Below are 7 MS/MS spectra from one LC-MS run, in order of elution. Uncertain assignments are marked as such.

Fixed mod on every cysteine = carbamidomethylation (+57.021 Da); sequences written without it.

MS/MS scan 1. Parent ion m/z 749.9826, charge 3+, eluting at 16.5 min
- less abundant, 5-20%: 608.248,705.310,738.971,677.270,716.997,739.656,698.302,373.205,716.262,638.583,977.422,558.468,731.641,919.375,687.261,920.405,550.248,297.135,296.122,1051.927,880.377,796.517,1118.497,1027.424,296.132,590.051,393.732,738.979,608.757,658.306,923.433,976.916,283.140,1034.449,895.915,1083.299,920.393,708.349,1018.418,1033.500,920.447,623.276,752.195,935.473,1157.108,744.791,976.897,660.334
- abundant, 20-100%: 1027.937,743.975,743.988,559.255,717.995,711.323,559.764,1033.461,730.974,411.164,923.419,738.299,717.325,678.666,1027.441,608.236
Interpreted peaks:
m/z 373.205: y3+ +PEK
m/z 1033.461: y9+
m/z 919.375: y16++
m/z 976.897: y17++ +D
m/z 1027.424: y18++ +T
m/z 730.974: y19+++ +H
m/z 296.132: b3+ +GHT
m/z 411.164: b4+ +D
m/z 608.248: b11++
m/z 705.310: b13++ +PP
m/z 935.473: y9-H3PO4+
m/z 1018.418: y18-H2O++
m/z 559.255: b11-H3PO4++
m/z 717.325: precursor-H3PO4+++
m/z 743.975: precursor-H2O+++
Likeliest peptide: GHTDTEGRPPS[Phospho]PPPTST[Phospho]PEK
Assignment confidence: low
Other possibilities: GHTDTEGRPPS[Phospho]PPPTS[Phospho]TPEK (very low); GHTDTEGRPPS[Phospho]PPPT[Phospho]STPEK (very low)

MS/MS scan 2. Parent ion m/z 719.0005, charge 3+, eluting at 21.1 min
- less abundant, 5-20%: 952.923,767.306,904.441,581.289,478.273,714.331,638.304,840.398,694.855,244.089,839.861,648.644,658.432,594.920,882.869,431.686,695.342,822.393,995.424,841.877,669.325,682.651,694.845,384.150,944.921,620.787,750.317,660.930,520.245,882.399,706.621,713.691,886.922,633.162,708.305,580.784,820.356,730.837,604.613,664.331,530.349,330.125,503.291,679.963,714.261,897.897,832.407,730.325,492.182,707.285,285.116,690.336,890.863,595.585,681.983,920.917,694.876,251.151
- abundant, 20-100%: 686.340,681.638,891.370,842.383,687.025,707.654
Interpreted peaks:
m/z 767.306: y6+
m/z 384.150: y6++
m/z 995.424: y8+ +DL
m/z 952.923: y16++
m/z 251.151: b2+ +LH
m/z 478.273: b4+ +QV
m/z 580.784: b10++
m/z 638.304: b11++ +D
m/z 694.845: b12++ +L
m/z 669.325: y6-H3PO4+
m/z 686.340: precursor-H3PO4+++
m/z 695.342: b12++ isotope
Likeliest peptide: LHQVVETSHEDLPAS[Phospho]QER
Assignment confidence: high

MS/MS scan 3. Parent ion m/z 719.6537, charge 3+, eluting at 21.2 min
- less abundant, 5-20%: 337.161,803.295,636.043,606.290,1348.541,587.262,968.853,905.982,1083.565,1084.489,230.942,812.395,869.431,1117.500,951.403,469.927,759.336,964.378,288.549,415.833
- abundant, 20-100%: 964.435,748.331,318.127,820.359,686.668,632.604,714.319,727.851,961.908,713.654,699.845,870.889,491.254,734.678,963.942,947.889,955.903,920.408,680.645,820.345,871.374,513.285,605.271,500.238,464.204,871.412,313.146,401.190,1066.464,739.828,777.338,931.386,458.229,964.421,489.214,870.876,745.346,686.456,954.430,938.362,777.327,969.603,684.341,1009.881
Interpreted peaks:
m/z 954.430: y9+
m/z 748.331: y14++
m/z 820.359: y16++ +SG
m/z 870.876: y17++ +T
m/z 920.408: y18++ +V
m/z 963.942: y19++ +S
m/z 318.127: b3+ +TES
m/z 605.271: b6+ +VTS
m/z 1066.464: y10-NH3+
m/z 739.828: y14-NH3++
m/z 727.851: y15-H3PO4++
m/z 871.412: y18-H3PO4++
m/z 500.238: b5-H2O+
m/z 587.262: b6-H2O+
m/z 713.654: precursor-H2O+++
m/z 871.374: y17++ isotope
Likeliest peptide: TESVTSGPMSPEGSPSKS[Phospho]PSK
Assignment confidence: low
Other possibilities: TESVTSGPMSPEGS[Phospho]PSKSPSK (very low); TESVTSGPMSPEGSPS[Phospho]KSPSK (very low); TESVTSGPMSPEGSPSKSPS[Phospho]K (very low)

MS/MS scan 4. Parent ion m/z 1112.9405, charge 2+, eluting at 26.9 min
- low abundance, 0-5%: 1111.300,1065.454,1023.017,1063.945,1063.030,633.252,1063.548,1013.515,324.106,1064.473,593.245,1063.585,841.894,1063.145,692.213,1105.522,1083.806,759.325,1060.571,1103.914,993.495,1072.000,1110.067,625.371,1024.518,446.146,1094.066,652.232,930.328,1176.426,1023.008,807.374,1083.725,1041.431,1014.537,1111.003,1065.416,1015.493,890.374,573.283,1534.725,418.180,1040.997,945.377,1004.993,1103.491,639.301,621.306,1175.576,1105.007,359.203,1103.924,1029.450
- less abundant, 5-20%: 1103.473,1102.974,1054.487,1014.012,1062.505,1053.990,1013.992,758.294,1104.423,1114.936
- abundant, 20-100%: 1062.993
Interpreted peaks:
m/z 359.203: y3+ +PSR
m/z 890.374: y16++
m/z 446.146: b4+
m/z 758.294: b8+
m/z 1065.416: b11+ +SYG
m/z 1062.505: y9-H3PO4+
m/z 1176.426: b12-NH3+
m/z 1063.945: precursor-H3PO4++
m/z 1103.924: precursor-H2O++
m/z 1104.423: precursor-NH3++
Likeliest peptide: QDDSPSGASYGQDYDLS[Phospho]PSR
Assignment confidence: low

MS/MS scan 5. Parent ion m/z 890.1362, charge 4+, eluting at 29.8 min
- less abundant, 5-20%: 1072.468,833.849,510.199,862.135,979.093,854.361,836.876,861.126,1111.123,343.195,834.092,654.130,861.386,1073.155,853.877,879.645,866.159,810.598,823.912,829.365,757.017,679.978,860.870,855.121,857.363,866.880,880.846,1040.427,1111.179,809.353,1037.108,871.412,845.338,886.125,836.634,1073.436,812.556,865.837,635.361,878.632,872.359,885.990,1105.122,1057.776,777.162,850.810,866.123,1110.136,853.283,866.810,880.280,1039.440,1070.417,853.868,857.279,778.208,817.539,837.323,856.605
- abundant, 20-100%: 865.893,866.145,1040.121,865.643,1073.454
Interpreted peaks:
m/z 343.195: y3+ +PQV
m/z 510.199: y4+ +S[Phospho]
m/z 861.386: y7+ +HTL
m/z 860.870: y15++
m/z 1111.123: y31+++
m/z 979.093: b28+++
m/z 1072.468: b30+++ +LS[Phospho]
m/z 865.643: precursor-H3PO4++++
m/z 865.893: precursor-H3PO4++++ isotope
m/z 866.145: precursor-H3PO4++++ 2nd isotope
Likeliest peptide: LLGPAPEDDGGHNDHSQPQASQDQDSHTLS[Phospho]PQV
Assignment confidence: low

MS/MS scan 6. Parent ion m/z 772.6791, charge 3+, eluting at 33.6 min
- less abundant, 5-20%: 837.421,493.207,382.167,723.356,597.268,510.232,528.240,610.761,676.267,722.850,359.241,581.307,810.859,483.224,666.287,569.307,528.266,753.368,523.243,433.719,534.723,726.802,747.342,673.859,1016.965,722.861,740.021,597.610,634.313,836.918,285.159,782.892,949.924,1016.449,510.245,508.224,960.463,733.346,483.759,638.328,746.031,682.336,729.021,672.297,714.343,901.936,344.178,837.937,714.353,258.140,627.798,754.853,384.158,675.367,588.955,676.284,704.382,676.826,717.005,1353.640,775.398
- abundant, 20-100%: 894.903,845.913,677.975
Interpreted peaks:
m/z 359.241: y3+ +ALR
m/z 610.761: y10++
m/z 676.267: y11++ +M
m/z 810.859: y14++ +AVV
m/z 894.903: y16++ +PA
m/z 528.240: b5+
m/z 704.382: y6-H2O+
m/z 676.826: y12-H3PO4++
m/z 845.913: y16-H3PO4++
m/z 949.924: y17-H2O++
m/z 382.167: b4-H2O+
m/z 510.232: b5-H2O+
m/z 740.021: precursor-H3PO4+++
Likeliest peptide: EGVNQPAAVVMEDSS[Phospho]PHEALR
Assignment confidence: moderate
Other possibilities: EGVNQPAAVVMEDS[Phospho]SPHEALR (very low)

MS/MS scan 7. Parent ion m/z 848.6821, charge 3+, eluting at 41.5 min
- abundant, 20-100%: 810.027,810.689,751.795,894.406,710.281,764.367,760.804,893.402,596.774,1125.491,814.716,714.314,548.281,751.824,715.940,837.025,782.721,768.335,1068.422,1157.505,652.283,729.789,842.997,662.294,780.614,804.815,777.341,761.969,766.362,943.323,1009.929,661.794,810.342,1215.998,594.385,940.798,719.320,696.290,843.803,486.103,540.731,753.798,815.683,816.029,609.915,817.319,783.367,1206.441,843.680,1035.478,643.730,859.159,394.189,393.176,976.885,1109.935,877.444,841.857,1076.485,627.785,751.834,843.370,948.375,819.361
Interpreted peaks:
m/z 393.176: y3+ +MDK
m/z 764.367: y7+
m/z 893.402: y8+ +E
m/z 1125.491: y10+ +TM
m/z 710.281: b11++
m/z 760.804: b12++ +T
m/z 596.774: b10-H3PO4++
m/z 751.795: b12-H2O++
m/z 777.341: b13-H3PO4++
m/z 817.319: b13-H2O++
m/z 841.857: b14-H3PO4++
m/z 816.029: precursor-H3PO4+++
Likeliest peptide: VNLWKS[Phospho]DSS[Phospho]LETMENTGVMDK
Assignment confidence: low
Other possibilities: VNLWKS[Phospho]DS[Phospho]SLETMENTGVMDK (very low); VNLWKSDS[Phospho]S[Phospho]LETMENTGVMDK (very low)

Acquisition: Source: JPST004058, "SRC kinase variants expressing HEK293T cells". Derived from Homo sapiens. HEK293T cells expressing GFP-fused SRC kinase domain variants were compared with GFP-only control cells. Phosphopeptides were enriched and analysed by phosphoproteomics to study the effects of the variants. Experimental condition: strain: HEK293T; material: cell lysate; extract: TiO2 phosphopeptide enrichment; genotype: GFP only (control). The sample was digested using trypsin.